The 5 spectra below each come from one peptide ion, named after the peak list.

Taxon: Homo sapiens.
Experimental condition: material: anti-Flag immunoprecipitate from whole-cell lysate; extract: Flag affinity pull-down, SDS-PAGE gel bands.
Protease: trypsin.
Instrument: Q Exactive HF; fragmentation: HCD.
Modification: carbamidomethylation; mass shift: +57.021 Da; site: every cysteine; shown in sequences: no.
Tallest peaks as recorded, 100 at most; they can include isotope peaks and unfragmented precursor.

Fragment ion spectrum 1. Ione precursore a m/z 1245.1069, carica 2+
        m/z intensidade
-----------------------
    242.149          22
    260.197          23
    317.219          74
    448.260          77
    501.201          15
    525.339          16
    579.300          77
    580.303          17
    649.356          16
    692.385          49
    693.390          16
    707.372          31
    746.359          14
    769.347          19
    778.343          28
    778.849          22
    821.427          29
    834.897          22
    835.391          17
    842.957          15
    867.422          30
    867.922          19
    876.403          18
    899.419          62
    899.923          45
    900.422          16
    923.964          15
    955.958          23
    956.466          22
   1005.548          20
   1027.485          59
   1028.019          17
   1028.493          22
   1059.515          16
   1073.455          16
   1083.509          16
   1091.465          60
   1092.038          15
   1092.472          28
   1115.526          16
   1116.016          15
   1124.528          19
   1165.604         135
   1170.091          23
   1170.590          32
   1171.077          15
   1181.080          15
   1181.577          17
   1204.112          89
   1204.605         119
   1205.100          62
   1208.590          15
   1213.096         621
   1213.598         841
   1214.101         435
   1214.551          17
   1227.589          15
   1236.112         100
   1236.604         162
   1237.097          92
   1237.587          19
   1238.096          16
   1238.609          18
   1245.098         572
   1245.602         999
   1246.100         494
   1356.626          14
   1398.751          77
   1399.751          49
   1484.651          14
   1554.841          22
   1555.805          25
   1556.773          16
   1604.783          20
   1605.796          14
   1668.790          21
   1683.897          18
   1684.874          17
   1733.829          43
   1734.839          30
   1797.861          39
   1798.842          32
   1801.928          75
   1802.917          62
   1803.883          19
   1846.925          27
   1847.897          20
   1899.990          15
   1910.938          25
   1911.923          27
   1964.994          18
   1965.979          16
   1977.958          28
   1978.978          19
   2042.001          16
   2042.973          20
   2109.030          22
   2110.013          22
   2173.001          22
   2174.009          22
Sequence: EIEM(+15.99)ASEERPPAQALEIMMGLK (confidence 0.99)
Modified residues: oxidation on M4
Explained intensity: 24%
Precursor neutral mass: 2488.199 Da
What each peak is:
260.20	y2
317.22	y3
448.26	y4
501.20	b4-18
579.30	y5
580.30	y5 iso1
692.39	y6
693.39	y6 iso1
769.35	b14-18(2+)
778.34	b14(2+)
778.85	b14(2+) iso1
821.43	y7
834.90	b15(2+)
899.42	b16(2+)
899.92	b16(2+) iso1
900.42	b16(2+) iso2
955.96	b17(2+)
956.47	b17(2+) iso1
1005.55	y9
1059.52	y19(2+)
1073.46	b9-18
1091.47	b9
1092.47	b9 iso1
1115.53	b20(2+)
1124.53	b10-64
1236.11	precursor-18(2+)
1236.60	precursor-18(2+) iso1
1237.10	precursor-18(2+) iso2
1356.63	b12
1398.75	y13
1399.75	y13 iso1
1484.65	b13
1554.84	y14
1604.78	b15-64
1605.80	b15-64 iso1
1668.79	b15
1683.90	y15
1733.83	b16-64
1734.84	b16-64 iso1
1797.86	b16
1846.93	b17-64
1899.99	y17
1910.94	b17
1977.96	b18-64
2173.00	b19
2174.01	b19 iso1

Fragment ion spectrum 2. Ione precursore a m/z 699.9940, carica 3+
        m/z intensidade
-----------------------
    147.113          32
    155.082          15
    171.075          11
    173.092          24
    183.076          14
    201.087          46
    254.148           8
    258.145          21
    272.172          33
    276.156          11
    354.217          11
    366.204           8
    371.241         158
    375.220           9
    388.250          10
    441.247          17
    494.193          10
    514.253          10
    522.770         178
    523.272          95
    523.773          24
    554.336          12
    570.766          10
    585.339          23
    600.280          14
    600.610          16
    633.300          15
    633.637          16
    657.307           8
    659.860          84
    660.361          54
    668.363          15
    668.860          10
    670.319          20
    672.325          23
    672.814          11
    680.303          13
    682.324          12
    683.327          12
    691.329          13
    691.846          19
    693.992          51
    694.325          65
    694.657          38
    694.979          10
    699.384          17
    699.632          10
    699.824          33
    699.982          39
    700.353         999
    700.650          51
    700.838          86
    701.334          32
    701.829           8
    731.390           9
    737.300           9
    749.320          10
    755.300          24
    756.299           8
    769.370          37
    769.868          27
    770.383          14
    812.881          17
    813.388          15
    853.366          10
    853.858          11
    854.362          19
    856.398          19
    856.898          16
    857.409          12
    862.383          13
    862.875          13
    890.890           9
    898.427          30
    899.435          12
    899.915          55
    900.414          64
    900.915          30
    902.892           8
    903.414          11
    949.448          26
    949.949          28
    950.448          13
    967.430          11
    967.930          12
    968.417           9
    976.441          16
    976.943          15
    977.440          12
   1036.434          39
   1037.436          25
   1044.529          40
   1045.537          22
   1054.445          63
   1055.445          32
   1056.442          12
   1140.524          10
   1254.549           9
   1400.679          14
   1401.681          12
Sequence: EAVSSSHGPSDPTDRAEVEK (confidence 0.99)
Modified residues: none
Explained intensity: 42%
Precursor neutral mass: 2096.960 Da
What each peak is:
147.11	y1
155.08	int GP
173.09	a2
183.08	b2-18
201.09	b2
258.15	y2-18
276.16	y2
366.20	y6(2+)
375.22	y3
514.25	y9-17(2+)
522.77	y9(2+)
523.27	y9(2+) iso1
523.77	y9(2+) iso2
600.28	y17(3+)
600.61	y17(3+) iso1
633.30	y18(3+)
633.64	y18(3+) iso1
670.32	int PTDRAE
672.33	y12(2+)
680.30	b7-18
693.99	precursor-18(3+)
694.33	precursor-18(3+) iso1
694.66	precursor-18(3+) iso2
769.37	y14(2+)
769.87	y14(2+) iso1
812.88	y15(2+)
813.39	y15(2+) iso1
853.37	b17-18(2+)
856.40	y16(2+)
856.90	y16(2+) iso1
862.38	b17(2+)
899.92	y17(2+)
900.41	y17(2+) iso1
900.92	y17(2+) iso2
902.89	b18-18(2+)
903.41	b18-17(2+)
949.45	y18(2+)
949.95	y18(2+) iso1
950.45	y18(2+) iso2
967.43	b19-18(2+)
967.93	b19-18(2+) iso1
976.44	b19(2+)
976.94	b19(2+) iso1
977.44	b19(2+) iso2
1036.43	b11-18
1037.44	b11-18 iso1
1044.53	y9
1045.54	y9 iso1
1054.45	b11
1055.45	b11 iso1
1056.44	b11 iso2
1400.68	y13
1401.68	y13 iso1

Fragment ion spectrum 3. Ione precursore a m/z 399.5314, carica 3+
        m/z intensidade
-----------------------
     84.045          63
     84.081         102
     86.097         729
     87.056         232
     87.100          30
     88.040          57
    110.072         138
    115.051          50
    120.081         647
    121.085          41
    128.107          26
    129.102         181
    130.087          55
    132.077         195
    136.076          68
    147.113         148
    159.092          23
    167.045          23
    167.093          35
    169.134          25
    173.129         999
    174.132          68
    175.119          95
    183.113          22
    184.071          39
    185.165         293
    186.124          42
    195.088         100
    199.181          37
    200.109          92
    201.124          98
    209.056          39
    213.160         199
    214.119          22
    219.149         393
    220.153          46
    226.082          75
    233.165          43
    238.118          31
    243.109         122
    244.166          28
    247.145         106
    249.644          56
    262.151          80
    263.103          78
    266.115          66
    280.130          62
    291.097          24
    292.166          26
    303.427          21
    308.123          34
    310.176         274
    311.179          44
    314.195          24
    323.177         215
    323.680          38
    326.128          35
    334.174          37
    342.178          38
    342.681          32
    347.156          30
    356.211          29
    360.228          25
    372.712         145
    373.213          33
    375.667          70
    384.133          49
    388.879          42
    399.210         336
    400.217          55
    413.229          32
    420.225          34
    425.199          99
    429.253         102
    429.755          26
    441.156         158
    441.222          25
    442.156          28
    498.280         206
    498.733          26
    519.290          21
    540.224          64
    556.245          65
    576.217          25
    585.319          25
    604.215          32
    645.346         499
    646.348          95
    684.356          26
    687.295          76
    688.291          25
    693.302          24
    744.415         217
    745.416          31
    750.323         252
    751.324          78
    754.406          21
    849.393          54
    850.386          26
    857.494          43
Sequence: SLFVGHMDYK (confidence 0.99)
Modified residues: none
Explained intensity: 54%
Precursor neutral mass: 1195.572 Da
What each peak is:
84.08	Imm-K-17
86.10	Imm-L/I
87.10	Imm-L/I iso1
88.04	Imm-D
110.07	Imm-H
120.08	Imm-F
121.09	Imm-F iso1
129.10	y1-18
130.09	y1-17
136.08	Imm-Y
147.11	y1
167.09	int GH-28
173.13	a2
174.13	a2 iso1
183.11	b2-18
195.09	int GH
201.12	b2
219.15	int FV-28
220.15	int FV-28 iso1
247.15	int FV
292.17	y2-18
310.18	y2
311.18	y2 iso1
326.13	int GHM
347.16	y5(2+)
360.23	int LFV
375.67	y6(2+)
384.13	int HMD
425.20	y3
429.25	b4-18
441.16	int GHMD
441.22	int FVGH
442.16	int GHMD iso1
498.73	y8(2+)
556.25	y4
693.30	y5
750.32	y6
751.32	y6 iso1
849.39	y7

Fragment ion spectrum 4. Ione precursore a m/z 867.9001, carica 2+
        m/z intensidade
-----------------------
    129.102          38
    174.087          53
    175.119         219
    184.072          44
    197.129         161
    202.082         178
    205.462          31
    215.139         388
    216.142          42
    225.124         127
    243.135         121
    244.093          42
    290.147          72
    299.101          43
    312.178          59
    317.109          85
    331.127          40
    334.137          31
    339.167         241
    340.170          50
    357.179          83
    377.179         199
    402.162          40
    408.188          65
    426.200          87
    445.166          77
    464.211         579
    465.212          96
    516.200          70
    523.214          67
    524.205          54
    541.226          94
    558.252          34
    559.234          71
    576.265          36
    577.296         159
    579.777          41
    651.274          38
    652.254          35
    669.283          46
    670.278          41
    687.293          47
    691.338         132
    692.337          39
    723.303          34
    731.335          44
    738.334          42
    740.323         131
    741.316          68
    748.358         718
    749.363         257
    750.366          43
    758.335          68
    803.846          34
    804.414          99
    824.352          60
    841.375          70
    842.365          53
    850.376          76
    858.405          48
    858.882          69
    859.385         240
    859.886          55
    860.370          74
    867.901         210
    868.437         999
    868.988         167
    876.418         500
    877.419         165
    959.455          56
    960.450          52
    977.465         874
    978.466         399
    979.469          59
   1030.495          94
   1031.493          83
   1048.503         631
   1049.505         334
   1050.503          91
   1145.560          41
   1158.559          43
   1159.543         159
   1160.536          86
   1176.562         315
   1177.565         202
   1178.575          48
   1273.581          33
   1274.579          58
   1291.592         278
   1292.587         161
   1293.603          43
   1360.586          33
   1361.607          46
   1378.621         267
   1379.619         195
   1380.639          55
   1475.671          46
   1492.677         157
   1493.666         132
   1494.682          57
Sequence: EINSDQATQGNISSDR (confidence 0.99)
Modified residues: none
Explained intensity: 78%
Precursor neutral mass: 1733.786 Da
What each peak is:
174.09	int NS-28
175.12	y1
184.07	int NS-18
202.08	int NS
215.14	a2
216.14	a2 iso1
225.12	b2-18
243.14	b2
244.09	int DQ
290.15	y2
299.10	int NSD-18
317.11	int NSD
331.13	int SDQ
339.17	b3-18
340.17	b3-18 iso1
357.18	b3
377.18	y3
402.16	int SDQA
426.20	b4-18
445.17	int NSDQ
464.21	y4
465.21	y4 iso1
541.23	b5-18
559.23	b5
577.30	y5
579.78	y11-18(2+)
669.28	b6-18
687.29	b6
691.34	y6
692.34	y6 iso1
731.34	y7-17
740.32	b7-18
748.36	y7
749.36	y7 iso1
750.37	y7 iso2
758.34	b7
841.38	b8-18
858.41	y8-18
859.39	b8
867.90	precursor(2+)
876.42	y8
877.42	y8 iso1
959.46	y9-18
960.45	y9-18 iso1
977.47	y9
978.47	y9 iso1
979.47	y9 iso2
1030.50	y10-18
1031.49	y10-18 iso1
1048.50	y10
1049.51	y10 iso1
1050.50	y10 iso2
1158.56	y11-18
1159.54	y11-17
1160.54	y11-17 iso1
1176.56	y11
1177.57	y11 iso1
1178.58	y11 iso2
1273.58	y12-18
1291.59	y12
1292.59	y12 iso1
1361.61	y13-17
1378.62	y13
1379.62	y13 iso1
1492.68	y14

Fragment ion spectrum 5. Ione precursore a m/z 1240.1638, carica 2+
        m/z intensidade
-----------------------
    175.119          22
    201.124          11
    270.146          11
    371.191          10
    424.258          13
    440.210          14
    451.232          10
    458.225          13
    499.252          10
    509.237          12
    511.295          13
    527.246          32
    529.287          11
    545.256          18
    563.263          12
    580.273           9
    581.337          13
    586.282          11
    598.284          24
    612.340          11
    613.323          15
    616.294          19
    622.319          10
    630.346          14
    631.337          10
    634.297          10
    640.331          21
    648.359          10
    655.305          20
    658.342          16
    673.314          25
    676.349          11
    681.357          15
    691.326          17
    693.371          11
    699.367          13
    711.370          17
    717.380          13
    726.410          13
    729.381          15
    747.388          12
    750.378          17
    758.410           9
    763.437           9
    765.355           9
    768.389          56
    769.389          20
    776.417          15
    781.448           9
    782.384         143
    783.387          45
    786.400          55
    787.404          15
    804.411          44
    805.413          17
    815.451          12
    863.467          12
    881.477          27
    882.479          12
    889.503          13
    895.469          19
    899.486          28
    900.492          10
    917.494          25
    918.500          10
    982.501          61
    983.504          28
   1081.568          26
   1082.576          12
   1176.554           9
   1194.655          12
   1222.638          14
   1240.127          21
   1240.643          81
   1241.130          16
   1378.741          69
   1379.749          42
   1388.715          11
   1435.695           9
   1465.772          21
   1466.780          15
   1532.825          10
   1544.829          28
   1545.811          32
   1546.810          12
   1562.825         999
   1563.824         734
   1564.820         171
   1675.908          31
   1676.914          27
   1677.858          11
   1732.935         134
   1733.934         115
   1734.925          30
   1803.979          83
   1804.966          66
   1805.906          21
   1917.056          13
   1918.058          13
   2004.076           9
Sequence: LSSTSSLAGIPSPSLVSLPSFFER (confidence 0.99)
Modified residues: none
Explained intensity: 78%
Precursor neutral mass: 2478.313 Da
What each peak is:
175.12	y1
201.12	b2
270.15	b3-18
371.19	b4-18
451.23	y3
458.23	b5-18
545.26	b6-18
563.26	b6
648.36	a7
658.34	b7-18
676.35	b7
681.36	y12-17(2+)
729.38	b8-18
747.39	b8
765.36	y6-17
776.42	a9
782.38	y6
783.39	y6 iso1
786.40	b9-18
787.40	b9-18 iso1
804.41	b9
805.41	b9 iso1
889.50	a10
895.47	y7
899.49	b10-18
900.49	b10-18 iso1
917.49	b10
918.50	b10 iso1
982.50	y8
983.50	y8 iso1
1081.57	y9
1082.58	y9 iso1
1194.66	y10
1378.74	y12
1379.75	y12 iso1
1465.77	y13
1466.78	y13 iso1
1562.83	y14
1563.82	y14 iso1
1564.82	y14 iso2
1675.91	y15
1676.91	y15 iso1
1732.94	y16
1733.93	y16 iso1
1734.93	y16 iso2
1803.98	y17
1917.06	y18
1918.06	y18 iso1
2004.08	y19